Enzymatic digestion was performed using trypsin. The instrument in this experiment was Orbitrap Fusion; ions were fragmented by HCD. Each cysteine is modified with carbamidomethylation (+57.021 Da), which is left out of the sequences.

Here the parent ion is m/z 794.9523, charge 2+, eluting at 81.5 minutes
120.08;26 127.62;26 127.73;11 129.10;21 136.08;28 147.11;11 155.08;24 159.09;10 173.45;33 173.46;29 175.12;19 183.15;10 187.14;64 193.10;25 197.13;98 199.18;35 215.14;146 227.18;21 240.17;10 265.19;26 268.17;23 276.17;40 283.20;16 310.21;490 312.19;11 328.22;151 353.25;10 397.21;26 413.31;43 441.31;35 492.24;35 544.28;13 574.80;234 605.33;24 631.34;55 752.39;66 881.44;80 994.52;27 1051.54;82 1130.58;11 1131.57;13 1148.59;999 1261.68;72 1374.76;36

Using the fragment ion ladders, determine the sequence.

At charge 2+, a precursor m/z of 794.9523 gives a neutral mass of 1587.890 Da.

y ions in order from the C-terminus, measured from water plus a proton (19.018):
y1 175.12: +156.10 = R
y2 276.17: +101.05 = T
y4 492.24: +216.07 = possibly D + T, or E + S
y5 605.33: +113.09 = L/I
y6 752.39: +147.06 = F
y7 881.44: +129.05 = E
y8 994.52: +113.08 = L/I
y9 1051.54: +57.02 = G
y10 1148.59: +97.05 = P
y11 1261.68: +113.09 = L/I
y12 1374.76: +113.08 = L/I
From: last y ion; to: whole peptide (MH+); difference: 214.14 = possibly L/I + T

b ladder as read from the N-terminus, with a proton (1.007) as the base:
b2 215.14: +214.13 = possibly L/I + T
b3 328.22: +113.08 = L/I
b4 441.31: +113.09 = L/I

These steps get as far as (214.13 Da)LLPGLEFL(216.07 Da)TR, leaving the gaps open. L = Leu or Ile.

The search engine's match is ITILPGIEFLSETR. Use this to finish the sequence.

IT weighs 214.132, for the gap of 214.13.
SE weighs 216.075, for the gap of 216.07.
Its calculated mass is 1587.887 Da, and the precursor gives 1587.890.

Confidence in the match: 0.99
Fragment annotation:
175.12,y1
276.17,y2
492.24,y4
605.33,y5
752.39,y6
881.44,y7
994.52,y8
1051.54,y9
1148.59,y10
574.80,y10(2+)
1261.68,y11
631.34,y11(2+)
1374.76,y12
215.14,b2
328.22,b3
441.31,b4
1130.58,y10-18
1131.57,y10-17
197.13,b2-18
310.21,b3-18
187.14,a2
413.31,a4
155.08,internal PG
199.18,internal IL-28
227.18,internal IL
268.17,internal LPG
397.21,internal PGIE
544.28,internal PGIEF
120.08,imm. F